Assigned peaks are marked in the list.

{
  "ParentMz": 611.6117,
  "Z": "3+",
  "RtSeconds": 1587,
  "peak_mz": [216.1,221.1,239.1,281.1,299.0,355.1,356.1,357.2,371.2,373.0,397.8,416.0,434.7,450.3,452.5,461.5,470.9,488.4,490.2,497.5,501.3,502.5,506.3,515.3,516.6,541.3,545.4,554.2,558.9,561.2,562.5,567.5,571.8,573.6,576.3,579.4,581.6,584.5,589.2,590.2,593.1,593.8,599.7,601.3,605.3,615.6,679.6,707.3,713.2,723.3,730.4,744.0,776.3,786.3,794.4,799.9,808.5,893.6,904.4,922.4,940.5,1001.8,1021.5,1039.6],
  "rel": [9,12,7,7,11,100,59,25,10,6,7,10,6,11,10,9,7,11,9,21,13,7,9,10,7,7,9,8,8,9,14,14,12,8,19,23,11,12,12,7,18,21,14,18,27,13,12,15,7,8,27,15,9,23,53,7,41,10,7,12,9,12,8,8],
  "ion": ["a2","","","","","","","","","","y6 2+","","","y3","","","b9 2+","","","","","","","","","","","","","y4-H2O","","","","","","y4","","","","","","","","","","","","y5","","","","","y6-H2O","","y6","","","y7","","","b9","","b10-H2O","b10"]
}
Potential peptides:
#1 ENHAKADSSVSQEQM[+15.9949]R (confidence 90%)
Molecular formula: C71H117N25O30S | Theoretical neutral mass: 1831.8119 Da | Precursor error: +0.8 ppm | Cleavages seen: 5 of 15 | Protein match: Protein kinase C and casein kinase substrate in neurons protein 3 isoform X1 (PACSIN3, A0ABM5F9P9) | Species: Pogona vitticeps | Neutral mass: 1831.813 Da

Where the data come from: Organism of origin: Pogona vitticeps. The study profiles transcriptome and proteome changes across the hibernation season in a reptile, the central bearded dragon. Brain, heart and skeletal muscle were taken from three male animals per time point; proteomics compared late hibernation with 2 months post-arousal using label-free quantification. The enzyme used for digestion was trypsin. Which instrument? Orbitrap Fusion Lumos. Expect fragment mass errors of up to 0.5 m/z.